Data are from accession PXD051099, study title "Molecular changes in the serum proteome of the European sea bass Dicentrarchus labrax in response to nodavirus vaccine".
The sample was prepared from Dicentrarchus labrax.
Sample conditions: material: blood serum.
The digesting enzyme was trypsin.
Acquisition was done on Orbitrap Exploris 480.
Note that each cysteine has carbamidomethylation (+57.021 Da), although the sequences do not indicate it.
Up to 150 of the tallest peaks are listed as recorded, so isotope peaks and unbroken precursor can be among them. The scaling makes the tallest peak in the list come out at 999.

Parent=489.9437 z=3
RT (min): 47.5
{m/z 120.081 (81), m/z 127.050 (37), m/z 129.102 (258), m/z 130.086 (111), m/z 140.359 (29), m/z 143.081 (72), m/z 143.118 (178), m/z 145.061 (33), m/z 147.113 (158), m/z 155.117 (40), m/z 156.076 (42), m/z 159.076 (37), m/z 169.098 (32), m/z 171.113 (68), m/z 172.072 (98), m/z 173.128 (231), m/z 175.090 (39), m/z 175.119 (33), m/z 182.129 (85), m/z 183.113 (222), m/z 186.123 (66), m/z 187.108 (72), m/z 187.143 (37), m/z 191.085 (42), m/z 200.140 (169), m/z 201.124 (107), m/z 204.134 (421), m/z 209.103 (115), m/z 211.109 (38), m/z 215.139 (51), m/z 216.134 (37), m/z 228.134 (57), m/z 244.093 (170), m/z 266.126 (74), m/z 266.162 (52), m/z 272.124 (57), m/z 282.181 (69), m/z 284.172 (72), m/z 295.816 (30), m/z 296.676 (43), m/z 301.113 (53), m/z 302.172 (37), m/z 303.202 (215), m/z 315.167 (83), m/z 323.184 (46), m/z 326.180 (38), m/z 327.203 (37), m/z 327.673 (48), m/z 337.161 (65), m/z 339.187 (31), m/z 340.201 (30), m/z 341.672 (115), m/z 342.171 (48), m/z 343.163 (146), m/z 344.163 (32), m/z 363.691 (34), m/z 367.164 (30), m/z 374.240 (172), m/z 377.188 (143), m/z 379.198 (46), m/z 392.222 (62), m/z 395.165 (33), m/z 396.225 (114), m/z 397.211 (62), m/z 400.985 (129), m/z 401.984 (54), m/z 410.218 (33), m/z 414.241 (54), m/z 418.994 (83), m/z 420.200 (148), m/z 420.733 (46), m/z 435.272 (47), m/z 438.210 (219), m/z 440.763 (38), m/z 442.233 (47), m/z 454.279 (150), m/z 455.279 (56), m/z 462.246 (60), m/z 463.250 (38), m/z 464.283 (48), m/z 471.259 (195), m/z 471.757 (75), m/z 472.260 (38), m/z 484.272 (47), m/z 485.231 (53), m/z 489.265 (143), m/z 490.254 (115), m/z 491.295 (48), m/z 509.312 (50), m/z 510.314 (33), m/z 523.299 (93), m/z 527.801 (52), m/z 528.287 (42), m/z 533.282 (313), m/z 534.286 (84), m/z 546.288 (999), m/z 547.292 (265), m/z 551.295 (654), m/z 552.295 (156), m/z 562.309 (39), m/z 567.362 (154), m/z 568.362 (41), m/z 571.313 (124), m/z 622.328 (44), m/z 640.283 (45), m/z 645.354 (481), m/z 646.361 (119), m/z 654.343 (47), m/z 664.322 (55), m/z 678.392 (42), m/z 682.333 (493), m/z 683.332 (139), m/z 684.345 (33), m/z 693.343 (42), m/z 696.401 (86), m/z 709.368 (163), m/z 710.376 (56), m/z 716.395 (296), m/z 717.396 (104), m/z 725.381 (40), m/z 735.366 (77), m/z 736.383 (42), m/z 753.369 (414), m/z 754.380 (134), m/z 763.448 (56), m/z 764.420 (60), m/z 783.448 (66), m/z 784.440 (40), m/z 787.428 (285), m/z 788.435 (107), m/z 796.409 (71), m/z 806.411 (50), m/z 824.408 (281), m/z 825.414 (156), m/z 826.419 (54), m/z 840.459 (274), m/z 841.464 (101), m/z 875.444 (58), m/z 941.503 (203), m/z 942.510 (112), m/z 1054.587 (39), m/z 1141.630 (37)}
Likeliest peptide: QVVSLTGSELGLHK
Estimated probability: 0.99
Other candidates: none
Mods: none; Monoisotopic mass: 1466.8093 Da; Protein: LRRCT domain-containing protein (LOC127367923, A0A8P4KNU1); Position in protein: 322-335; Organism: Dicentrarchus labrax; Neutral mass: 1466.809 Da; Order not fixed by the main ion series: Q1-V2, G11-L12
What each peak is:
147.113 → y1
284.172 → y2
454.279 → y4
567.362 → y5
696.401 → y6
783.448 → y7
392.222 → y7^2
840.459 → y8
420.733 → y8^2
941.503 → y9
471.259 → y9^2
1054.587 → y10
527.801 → y10^2
1141.630 → y11
571.313 → y11^2
228.134 → b2
327.203 → b3
414.241 → b4
129.102 → y1-H2O
130.086 → y1-NH3
266.162 → y2-H2O
678.392 → y6-H2O
462.246 → y9-H2O^2
562.309 → y11-H2O^2
211.109 → b2-NH3
396.225 → b4-H2O
397.211 → b4-NH3
509.312 → b5-H2O
200.140 → a2
484.272 → p-NH3^3
302.172 → int. SLT
455.279 → y4 M+1
471.757 → y9^2 M+1
472.260 → y9^2 M+2
510.314 → b5-H2O M+1
568.362 → y5 M+1
841.464 → y8 M+1
942.510 → y9 M+1
Probable second peptide in the scan: AHGATIMAAVGDAVGK, charge 3, m/z 490.26; its peaks: y2 204.134, b2 209.103, b3 266.126, y3 303.202, b4 337.161, y4 374.240, b5 438.210, y5 489.265, y6 546.288, b6 551.295, y7 645.354, b7 682.333, y8 716.395, b8 753.369, y9 787.428, b9 824.408